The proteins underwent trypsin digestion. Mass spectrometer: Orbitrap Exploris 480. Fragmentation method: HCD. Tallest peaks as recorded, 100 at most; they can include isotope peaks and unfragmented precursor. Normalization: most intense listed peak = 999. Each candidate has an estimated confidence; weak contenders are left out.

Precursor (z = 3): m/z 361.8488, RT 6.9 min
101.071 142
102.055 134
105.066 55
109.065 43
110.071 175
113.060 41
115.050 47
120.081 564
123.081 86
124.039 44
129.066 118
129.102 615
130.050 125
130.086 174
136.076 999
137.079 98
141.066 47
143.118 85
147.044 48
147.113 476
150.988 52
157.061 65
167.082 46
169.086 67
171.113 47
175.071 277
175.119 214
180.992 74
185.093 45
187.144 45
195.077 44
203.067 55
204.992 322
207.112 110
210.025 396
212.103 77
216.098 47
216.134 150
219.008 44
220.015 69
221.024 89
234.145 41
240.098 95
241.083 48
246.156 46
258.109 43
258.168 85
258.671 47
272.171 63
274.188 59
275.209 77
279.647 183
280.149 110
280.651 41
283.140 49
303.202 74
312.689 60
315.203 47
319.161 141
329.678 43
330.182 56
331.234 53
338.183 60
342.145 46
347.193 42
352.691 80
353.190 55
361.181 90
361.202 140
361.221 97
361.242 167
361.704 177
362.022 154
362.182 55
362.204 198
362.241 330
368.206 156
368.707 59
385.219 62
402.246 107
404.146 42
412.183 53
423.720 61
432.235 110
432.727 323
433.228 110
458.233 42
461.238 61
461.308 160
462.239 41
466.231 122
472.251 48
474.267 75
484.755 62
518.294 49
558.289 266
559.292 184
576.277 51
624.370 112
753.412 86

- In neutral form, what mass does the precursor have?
  The expression (m/z − 1.00728) × 3 evaluates to 1082.525 Da.

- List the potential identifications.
  DSQEYVSKK
Assignment confidence: firm, 99%

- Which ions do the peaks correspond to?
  [(101.071, "Q immonium"), (102.055, "E immonium"), (129.102, "y(1)-H2O"), (130.086, "y(1)-NH3"), (136.076, "Y immonium"), (137.079, "Y immonium isotope"), (147.113, "y(1)"), (175.071, "a(2)"), (203.067, "b(2)"), (275.209, "y(2)"), (312.689, "y(5) 2+"), (315.203, "internal VSK"), (368.206, "y(6)-H2O 2+"), (368.707, "y(6)-H2O 2+ isotope"), (432.235, "y(7)-H2O 2+"), (432.727, "y(7)-NH3 2+"), (433.228, "y(7)-NH3 2+ isotope"), (461.308, "y(4)"), (484.755, "y(8) 2+"), (624.370, "y(5)"), (753.412, "y(6)")]

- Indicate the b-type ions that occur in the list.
  b2.